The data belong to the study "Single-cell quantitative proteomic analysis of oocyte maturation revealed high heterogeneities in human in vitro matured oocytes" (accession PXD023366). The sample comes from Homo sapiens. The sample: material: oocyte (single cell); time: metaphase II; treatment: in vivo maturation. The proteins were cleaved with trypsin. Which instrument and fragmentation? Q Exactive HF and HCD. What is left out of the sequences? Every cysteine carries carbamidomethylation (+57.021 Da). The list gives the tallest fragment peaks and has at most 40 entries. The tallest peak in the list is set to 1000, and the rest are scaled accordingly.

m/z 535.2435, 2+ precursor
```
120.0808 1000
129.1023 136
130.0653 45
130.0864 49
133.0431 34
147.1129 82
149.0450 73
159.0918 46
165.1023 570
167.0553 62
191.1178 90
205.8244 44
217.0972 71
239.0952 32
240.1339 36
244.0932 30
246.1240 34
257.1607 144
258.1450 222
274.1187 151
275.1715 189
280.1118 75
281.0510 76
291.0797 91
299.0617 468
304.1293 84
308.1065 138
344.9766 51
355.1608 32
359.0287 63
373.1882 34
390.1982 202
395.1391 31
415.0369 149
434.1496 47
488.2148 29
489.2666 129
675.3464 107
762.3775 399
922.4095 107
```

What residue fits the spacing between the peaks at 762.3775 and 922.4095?
The spacing of 160.0320 matches cysteine (C) with carbamidomethylation, whose residue mass is 160.0306.

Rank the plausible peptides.
* FCSWVDQK [0.99]

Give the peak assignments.
m/z 120.0808: immonium F
m/z 762.3775: y6
m/z 258.1450: y2-NH3
m/z 390.1982: y3
m/z 275.1715: y2
m/z 274.1187: int. SW
m/z 257.1607: y2-H2O
m/z 308.1065: b2
m/z 129.1023: y1-H2O
m/z 489.2666: y4
m/z 675.3464: y5
m/z 922.4095: y7
m/z 147.1129: y1
m/z 280.1118: a2
m/z 130.0864: y1-NH3
m/z 434.1496: int. CSW
m/z 159.0918: immonium W
m/z 133.0431: immonium C(cam)
m/z 373.1882: int. SWV
m/z 246.1240: int. SW-CO
m/z 395.1391: b3
m/z 244.0932: int. DQ
m/z 488.2148: int. SWVD

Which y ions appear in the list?
y1, y2, y3, y4, y5, y6 and y7.